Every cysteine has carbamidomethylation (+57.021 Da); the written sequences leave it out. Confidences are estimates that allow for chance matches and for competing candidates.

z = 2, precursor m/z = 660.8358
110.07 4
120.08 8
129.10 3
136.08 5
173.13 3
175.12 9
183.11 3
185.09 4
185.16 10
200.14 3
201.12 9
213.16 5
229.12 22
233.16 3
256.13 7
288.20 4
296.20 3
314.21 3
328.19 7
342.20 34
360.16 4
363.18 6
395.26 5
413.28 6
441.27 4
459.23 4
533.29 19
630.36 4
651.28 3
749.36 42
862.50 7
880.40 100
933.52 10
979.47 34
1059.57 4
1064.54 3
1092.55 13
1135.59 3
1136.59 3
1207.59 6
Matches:
1. LDLVMSEGLGMR | 99%
Modifications: none; Theoretical neutral mass: 1319.6577 Da; Precursor mass error: -0.5 ppm; Cleavages seen: 8 of 11; Protein: Lambda-crystallin homolog (CRYL1, Q9Y2S2); Protein's organism: Homo sapiens; Order taken from the database: S6-E7, G8-L9, G10-M11
Interpreted peaks: 175.12 y1 +R, 363.18 y3 +GM, 533.29 y5 +GL, 749.36 y7 +SE, 880.40 y8 +M, 979.47 y9 +V, 1092.55 y10 +L, 1207.59 y11 +D, 229.12 b2 +LD, 342.20 b3 +L, 441.27 b4 +V, 201.12 a2, 314.21 a3, 413.28 a4, 185.16 LV-CO internal, 213.16 LV internal, 328.19 DLV internal, 459.23 DLVM internal

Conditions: Source organism: Homo sapiens. The fragmentation method was HCD.